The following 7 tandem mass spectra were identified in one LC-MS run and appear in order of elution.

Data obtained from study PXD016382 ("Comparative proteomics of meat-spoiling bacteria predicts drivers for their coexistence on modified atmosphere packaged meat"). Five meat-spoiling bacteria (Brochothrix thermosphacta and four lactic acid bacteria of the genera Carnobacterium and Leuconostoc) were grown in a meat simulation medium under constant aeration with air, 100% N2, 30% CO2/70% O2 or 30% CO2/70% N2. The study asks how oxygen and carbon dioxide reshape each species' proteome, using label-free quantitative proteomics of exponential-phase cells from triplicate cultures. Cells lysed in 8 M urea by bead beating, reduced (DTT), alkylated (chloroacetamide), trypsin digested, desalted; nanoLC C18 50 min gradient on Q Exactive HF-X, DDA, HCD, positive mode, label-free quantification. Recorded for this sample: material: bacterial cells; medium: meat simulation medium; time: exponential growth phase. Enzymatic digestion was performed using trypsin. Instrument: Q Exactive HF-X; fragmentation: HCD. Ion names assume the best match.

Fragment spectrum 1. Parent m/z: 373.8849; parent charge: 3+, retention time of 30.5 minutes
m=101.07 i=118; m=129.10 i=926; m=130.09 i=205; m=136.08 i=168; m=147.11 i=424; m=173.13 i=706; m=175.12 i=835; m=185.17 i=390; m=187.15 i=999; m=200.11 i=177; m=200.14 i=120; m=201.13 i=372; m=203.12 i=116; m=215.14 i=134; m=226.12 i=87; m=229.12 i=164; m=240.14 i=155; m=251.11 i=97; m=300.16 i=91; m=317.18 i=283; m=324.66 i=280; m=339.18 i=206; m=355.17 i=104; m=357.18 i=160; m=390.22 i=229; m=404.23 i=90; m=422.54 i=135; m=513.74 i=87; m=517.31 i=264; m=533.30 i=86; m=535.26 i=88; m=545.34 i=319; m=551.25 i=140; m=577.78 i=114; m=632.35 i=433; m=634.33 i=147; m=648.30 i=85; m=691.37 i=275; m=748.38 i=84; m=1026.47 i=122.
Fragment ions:
130.09	y1-NH3
147.11	y1
187.15	a2
215.14	b2
691.37	y6
Sequence: TITLDETAKK
Assignment confidence: 90%
Protein: AraC family transcriptional regulator (RAK27_04125, A0AAW9JQI8)

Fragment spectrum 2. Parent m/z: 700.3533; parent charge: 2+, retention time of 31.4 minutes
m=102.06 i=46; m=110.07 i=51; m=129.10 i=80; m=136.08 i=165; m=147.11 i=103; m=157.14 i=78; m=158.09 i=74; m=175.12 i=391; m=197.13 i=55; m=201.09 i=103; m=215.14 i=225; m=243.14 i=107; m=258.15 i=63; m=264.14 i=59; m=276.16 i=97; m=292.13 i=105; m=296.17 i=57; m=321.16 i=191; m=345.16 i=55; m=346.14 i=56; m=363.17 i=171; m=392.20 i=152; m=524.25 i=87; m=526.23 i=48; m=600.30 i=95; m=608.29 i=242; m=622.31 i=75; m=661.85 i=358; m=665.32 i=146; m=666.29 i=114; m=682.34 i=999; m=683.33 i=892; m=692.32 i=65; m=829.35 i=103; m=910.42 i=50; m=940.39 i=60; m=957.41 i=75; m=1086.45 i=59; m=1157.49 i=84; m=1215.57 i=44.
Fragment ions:
102.06	Imm-E
110.07	Imm-H
129.10	y1-H2O
136.08	Imm-Y
147.11	y1
157.14	a2
258.15	y2-H2O
276.16	y2
524.25	y8++
608.29	y10++
910.42	y7
Sequence: ALPAHYQDVEEK
Assignment confidence: 90%
Protein: Uncharacterized protein (RAK27_04780, A0AAW9JR22)
Apparently also in the isolation window: ELAEQYNM(+15.99)EEK, charge 2, m/z 700.32; its peaks: b2 243.14, y6 829.35, y7 957.41, y8 1086.45, y9 1157.49

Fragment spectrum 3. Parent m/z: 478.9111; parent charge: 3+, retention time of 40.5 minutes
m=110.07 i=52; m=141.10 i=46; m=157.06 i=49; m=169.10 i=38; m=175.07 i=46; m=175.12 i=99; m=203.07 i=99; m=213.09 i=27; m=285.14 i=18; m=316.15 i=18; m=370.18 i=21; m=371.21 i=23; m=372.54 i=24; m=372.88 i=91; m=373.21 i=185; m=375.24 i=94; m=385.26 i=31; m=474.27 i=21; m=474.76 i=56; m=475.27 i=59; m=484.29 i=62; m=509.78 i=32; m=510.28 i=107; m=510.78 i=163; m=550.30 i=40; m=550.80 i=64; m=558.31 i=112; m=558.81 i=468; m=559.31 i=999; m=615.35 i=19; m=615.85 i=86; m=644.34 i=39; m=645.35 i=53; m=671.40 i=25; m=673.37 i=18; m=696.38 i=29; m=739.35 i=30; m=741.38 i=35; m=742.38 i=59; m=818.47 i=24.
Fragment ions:
370.18	y6++
371.21	b3
484.29	b4
696.38	b6
739.35	y6
Sequence: RDVLPDPMYNSK
Assignment confidence: 90%

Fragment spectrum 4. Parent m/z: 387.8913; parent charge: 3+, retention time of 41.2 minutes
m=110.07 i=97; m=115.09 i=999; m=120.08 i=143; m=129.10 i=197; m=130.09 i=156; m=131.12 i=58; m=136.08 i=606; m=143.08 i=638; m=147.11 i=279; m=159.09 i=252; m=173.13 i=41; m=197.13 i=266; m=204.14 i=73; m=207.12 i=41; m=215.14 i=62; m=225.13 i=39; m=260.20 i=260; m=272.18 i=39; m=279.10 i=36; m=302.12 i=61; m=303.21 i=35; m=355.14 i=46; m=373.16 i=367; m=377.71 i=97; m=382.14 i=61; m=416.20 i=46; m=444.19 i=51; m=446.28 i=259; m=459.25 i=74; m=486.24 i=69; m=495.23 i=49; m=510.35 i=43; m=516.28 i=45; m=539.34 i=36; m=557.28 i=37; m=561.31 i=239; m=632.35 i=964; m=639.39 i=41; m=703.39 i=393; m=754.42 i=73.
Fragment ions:
110.07	Imm-H
120.08	Imm-F
130.09	y1-NH3
136.08	Imm-Y
147.11	y1
204.14	y2
225.13	b2-NH3
303.21	y3
516.28	y9-NH3++
539.34	y5
Sequence: LQYAFHVVGK
Assignment confidence: 90%
Protein: Glycoside hydrolase family 13 protein (RAK27_08040, A0AAW9JPM0)

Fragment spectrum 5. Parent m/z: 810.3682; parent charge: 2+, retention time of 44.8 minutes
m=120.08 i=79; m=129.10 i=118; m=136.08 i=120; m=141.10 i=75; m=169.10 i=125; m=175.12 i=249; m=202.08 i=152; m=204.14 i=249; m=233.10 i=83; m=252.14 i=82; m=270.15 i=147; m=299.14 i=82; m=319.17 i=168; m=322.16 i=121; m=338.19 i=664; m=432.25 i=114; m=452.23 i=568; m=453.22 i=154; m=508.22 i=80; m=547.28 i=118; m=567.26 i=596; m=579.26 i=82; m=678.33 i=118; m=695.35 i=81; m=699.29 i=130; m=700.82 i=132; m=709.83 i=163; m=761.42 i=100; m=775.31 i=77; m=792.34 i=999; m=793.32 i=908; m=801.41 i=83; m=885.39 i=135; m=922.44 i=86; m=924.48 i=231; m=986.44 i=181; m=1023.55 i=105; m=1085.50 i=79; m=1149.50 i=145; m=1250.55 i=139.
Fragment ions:
120.08	Imm-F
136.08	Imm-Y
175.12	y1
202.08	b2
252.14	int PAT-H2O
270.15	int PAT
299.14	b3
322.16	y2
453.22	b5-H2O
699.29	y5
700.82	y12-H2O++
709.83	y12++
885.39	y7
922.44	y8-CH4SO
986.44	y8
1085.50	y9-CH4SO
1149.50	y9
1250.55	y10
Sequence: SNPATYTSVFDDM(+15.99)R
Assignment confidence: 99%
Protein: UvrABC system protein A (uvrA, A0AAW9JU16)

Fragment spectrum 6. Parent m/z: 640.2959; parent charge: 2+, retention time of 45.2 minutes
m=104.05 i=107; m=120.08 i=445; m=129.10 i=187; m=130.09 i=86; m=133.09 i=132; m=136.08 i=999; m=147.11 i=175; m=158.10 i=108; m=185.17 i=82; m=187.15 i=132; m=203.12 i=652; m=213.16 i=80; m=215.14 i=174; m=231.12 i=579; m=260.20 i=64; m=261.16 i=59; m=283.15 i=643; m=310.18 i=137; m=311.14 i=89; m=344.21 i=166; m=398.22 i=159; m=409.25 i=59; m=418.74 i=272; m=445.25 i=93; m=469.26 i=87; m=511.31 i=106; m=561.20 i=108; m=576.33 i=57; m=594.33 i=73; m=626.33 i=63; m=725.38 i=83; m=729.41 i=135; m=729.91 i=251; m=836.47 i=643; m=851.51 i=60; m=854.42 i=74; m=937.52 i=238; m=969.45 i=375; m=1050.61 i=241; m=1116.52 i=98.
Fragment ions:
104.05	Imm-M
120.08	Imm-F
129.10	y1-H2O
130.09	y1-NH3
136.08	Imm-Y
147.11	y1
283.15	a2
310.18	y2
311.14	b2
409.25	y3
594.33	y5
725.38	y6
854.42	y7
969.45	y8
1116.52	y9
Sequence: YFDEMNAVYK
Assignment confidence: 99%
Protein: RidA family protein (RAK27_12270, A0AAW9JVV9)
Apparently also in the isolation window: MVLTPLDIHNK, charge 2, m/z 640.86; its peaks: b2 231.12, y2 261.16, b3 344.21, y3 398.22, b4 445.25, y4 511.31, y5 626.33, y7 836.47, y8 937.52, y9 1050.61

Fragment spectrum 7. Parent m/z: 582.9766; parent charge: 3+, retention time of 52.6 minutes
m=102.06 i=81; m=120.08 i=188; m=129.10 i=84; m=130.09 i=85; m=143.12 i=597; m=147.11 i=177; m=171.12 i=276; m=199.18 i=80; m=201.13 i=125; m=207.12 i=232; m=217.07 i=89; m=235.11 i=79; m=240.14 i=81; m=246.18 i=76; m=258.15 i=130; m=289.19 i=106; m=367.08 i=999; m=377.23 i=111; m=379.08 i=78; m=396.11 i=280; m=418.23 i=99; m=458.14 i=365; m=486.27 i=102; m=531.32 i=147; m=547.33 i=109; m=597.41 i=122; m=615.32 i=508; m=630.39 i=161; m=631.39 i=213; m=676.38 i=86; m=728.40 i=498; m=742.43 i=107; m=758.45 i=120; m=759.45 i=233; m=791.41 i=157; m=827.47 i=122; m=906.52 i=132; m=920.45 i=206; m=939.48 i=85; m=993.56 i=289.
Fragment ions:
102.06	Imm-E
129.10	y1-H2O
130.09	y1-NH3
147.11	y1
246.18	y2
377.23	y3
486.27	b4
547.33	y5
615.32	b5
676.38	y6
728.40	b6
791.41	y7
827.47	b7
920.45	y8
Sequence: TRLDEIVEDEGLMVK
Assignment confidence: 99%
Protein: HAD family phosphatase (RAK27_16300, A0AAW9K307)
Apparently also in the isolation window: GLSFQVLEAAK, charge 2, m/z 581.83; its peaks: b2 171.12, b3 258.15, y3 289.19, y4 418.23, y5 531.32, y6 630.39, y7 758.45